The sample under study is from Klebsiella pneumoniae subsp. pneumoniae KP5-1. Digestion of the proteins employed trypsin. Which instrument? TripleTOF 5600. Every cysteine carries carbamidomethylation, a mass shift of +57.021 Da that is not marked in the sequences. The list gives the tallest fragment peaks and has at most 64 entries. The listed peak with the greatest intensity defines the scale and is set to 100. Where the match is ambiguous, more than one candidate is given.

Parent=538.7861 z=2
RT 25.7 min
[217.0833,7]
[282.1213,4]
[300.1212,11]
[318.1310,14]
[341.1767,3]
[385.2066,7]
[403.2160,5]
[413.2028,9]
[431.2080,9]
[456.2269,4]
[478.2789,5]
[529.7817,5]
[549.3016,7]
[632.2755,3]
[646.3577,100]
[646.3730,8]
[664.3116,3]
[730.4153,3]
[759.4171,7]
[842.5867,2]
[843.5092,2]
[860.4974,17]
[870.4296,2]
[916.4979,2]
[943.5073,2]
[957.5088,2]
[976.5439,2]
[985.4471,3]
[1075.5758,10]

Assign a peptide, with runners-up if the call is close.
TDTLPAGFVR - confident, 99%

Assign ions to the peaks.
y4 at 478.2789 | y5 at 549.3016 | y6 at 646.3730 | y8 at 860.4974 | b2 at 217.0833 | b3 at 318.1310 | b4 at 431.2080 | y9-H2O at 957.5088 | b3-H2O at 300.1212 | b4-H2O at 413.2028 | a4 at 403.2160 | parent-H2O 2+ at 529.7817

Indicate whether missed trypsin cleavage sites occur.
None were missed.

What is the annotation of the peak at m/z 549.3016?
Ion: y5. m/z: 549.3016. Corresponds to the last 5 residues (AGFVR), charge 1+.

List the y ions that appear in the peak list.
y4, y5, y6 and y8.

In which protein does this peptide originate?
Colicin I receptor (SAMEA3649733_05789, A0ABD7P065), residues 427 to 436 (not unique: other genes encoding it, 3).